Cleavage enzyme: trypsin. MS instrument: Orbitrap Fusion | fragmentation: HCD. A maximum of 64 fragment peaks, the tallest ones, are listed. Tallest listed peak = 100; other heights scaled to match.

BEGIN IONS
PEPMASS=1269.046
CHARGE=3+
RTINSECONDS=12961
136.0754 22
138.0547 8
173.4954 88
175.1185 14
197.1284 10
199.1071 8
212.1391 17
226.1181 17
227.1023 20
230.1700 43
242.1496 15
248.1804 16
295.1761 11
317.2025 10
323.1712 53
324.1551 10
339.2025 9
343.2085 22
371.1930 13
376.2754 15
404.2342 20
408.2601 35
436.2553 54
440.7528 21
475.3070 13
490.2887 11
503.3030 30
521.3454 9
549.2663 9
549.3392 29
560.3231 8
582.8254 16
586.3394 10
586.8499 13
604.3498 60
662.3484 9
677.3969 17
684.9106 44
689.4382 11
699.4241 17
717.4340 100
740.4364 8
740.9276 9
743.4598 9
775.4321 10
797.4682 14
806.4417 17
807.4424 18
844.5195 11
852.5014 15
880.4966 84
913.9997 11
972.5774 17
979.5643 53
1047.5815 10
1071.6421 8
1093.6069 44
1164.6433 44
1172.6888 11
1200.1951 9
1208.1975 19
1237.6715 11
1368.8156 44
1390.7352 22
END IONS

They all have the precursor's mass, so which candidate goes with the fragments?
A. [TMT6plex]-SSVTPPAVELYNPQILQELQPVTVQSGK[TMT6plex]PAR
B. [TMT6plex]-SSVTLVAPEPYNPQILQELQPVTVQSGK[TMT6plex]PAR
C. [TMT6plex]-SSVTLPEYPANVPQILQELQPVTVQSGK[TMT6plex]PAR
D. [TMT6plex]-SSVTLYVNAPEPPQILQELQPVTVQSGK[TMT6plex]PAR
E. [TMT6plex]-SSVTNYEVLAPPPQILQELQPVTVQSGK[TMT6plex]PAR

The answer is D, [TMT6plex]-SSVTLYVNAPEPPQILQELQPVTVQSGK[TMT6plex]PAR. Totals of matched b and y ions: 13 for A, 14 for B, 14 for C, 20 for D and 15 for E.

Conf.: 0.99
Fragment annotation:
m/z 175.1185: y1+
m/z 343.2085: y3+
m/z 844.5195: y6+
m/z 972.5774: y7+
m/z 1071.6421: y8+
m/z 1172.6888: y9+
m/z 586.8499: y9++
m/z 1368.8156: y11+
m/z 684.9106: y11++
m/z 1208.1975: y20++
m/z 317.2025: b1+
m/z 404.2342: b2+
m/z 503.3030: b3+
m/z 604.3498: b4+
m/z 717.4340: b5+
m/z 880.4966: b6+
m/z 979.5643: b7+
m/z 1093.6069: b8+
m/z 1164.6433: b9+
m/z 1390.7352: b11+
m/z 586.3394: b4-H2O+
m/z 699.4241: b5-H2O+
m/z 475.3070: a3+
m/z 689.4382: a5+
m/z 852.5014: a6+
m/z 197.1284: PV internal
m/z 199.1071: PE-CO internal
m/z 226.1181: PQ internal
m/z 227.1023: PE internal
m/z 242.1496: QI internal
m/z 323.1712: PPQ internal
m/z 324.1551: PEP internal
m/z 339.2025: PQI internal
m/z 371.1930: LQE internal
m/z 436.2553: PPQI internal
m/z 549.2663: PEPPQ internal
m/z 549.3392: PPQIL internal
m/z 662.3484: PEPPQI internal
m/z 677.3969: PPQILQ internal
m/z 136.0754: Y immonium
m/z 230.1700: intact tag